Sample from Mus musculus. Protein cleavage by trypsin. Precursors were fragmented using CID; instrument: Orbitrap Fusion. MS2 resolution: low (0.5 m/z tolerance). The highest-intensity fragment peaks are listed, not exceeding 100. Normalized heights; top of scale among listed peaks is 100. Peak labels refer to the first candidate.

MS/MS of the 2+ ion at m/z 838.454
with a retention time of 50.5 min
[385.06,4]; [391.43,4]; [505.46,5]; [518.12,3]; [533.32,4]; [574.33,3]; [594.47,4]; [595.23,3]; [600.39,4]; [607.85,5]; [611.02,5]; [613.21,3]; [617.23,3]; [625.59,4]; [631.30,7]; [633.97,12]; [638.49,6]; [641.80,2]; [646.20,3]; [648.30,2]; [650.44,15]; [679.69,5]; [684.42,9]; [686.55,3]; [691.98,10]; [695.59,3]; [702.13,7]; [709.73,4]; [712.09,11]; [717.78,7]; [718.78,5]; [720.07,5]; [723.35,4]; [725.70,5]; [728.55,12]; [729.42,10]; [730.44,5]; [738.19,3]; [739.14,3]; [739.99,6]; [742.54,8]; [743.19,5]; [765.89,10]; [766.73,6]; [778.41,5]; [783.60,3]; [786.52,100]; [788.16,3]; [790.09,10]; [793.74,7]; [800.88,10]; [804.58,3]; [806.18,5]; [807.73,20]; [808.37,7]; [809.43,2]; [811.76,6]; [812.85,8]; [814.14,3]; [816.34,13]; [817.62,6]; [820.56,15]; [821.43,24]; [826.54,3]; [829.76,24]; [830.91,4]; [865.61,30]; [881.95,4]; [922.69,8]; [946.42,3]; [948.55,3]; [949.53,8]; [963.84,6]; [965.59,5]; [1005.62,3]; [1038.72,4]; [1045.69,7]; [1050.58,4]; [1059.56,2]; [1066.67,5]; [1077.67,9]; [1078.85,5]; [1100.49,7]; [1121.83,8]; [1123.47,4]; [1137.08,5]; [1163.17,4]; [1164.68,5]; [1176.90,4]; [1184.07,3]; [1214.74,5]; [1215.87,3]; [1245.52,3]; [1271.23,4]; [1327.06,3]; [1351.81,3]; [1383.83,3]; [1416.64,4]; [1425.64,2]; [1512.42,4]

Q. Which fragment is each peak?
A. 574.33 [y6] | 631.30 [y7] | 728.55 [y8] | 865.61 [y9] | 1077.67 [y11] | 1176.90 [y12] | 811.76 [b8] | 948.55 [b9] | 1045.69 [b10] | 684.42 [a7] | 829.76 [p-H2O 2+] | 1078.85 [y11 13C]

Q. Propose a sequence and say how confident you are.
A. VTAEVVLVHPGGGSTSR(+10)
Confidence in the match: secure

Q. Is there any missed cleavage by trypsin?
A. Missed cleavages: none.

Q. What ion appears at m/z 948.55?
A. The signal at m/z 948.55 is annotated b9: the first 9 residues (VTAEVVLVH), charge 1+.

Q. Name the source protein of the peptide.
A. Dolichyl-diphosphooligosaccharide--protein glycosyltransferase subunit 1 (Rpn1, Q91YQ5), residues 50 to 66.